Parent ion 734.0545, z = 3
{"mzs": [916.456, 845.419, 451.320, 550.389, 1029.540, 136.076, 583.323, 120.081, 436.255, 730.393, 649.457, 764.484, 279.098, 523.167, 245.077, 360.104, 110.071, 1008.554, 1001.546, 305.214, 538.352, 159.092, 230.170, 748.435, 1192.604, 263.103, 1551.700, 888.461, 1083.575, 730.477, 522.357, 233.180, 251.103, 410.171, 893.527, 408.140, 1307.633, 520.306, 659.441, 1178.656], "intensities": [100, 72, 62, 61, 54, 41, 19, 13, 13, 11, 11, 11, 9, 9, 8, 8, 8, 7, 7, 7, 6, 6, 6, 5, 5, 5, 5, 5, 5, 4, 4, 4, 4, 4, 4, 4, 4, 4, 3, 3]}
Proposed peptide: [TMTpro]-MFFDALYDEDVVK[TMTpro]
Confidence in the match: confident, 99%
Mods: a TMTpro tag on the N-terminus and a TMTpro tag on K13 | Precursor mass error: -0.1 ppm | Matched intensity: 91% | Bonds covered: 12 of 12 | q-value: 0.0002 | Observed mass: 2199.142 Da
Peaks accounted for: 451.32 [y1], 550.39 [y2], 649.46 [y3], 764.48 [y4], 893.53 [y5], 1008.55 [y6], 436.26 [b1], 583.32 [b2], 730.39 [b3], 845.42 [b4], 916.46 [b5], 1029.54 [b6], 1192.60 [b7], 1307.63 [b8], 1551.70 [b10], 888.46 [a5], 1001.55 [a6], 245.08 [int DE], 251.10 [int YD-CO], 263.10 [int FD], 279.10 [int YD], 360.10 [int DED], 408.14 [int YDE], 410.17 [int FFD], 523.17 [int YDED], 120.08 [imm. F], 136.08 [imm. Y], 305.21 [intact tag]

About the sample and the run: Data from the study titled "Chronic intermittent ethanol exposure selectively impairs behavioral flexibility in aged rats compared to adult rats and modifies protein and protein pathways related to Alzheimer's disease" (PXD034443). Organism: Rattus norvegicus. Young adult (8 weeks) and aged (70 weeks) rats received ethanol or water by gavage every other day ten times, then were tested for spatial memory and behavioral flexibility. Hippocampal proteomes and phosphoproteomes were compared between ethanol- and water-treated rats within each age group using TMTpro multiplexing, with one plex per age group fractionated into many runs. Sample details: material: hippocampus; time: aged (70 weeks old at start); tmt mix: ethanol gavage and water gavage rats; fraction: 4. Proteins were cut into peptides with trypsin. For these measurements the instrument was Q Exactive HF.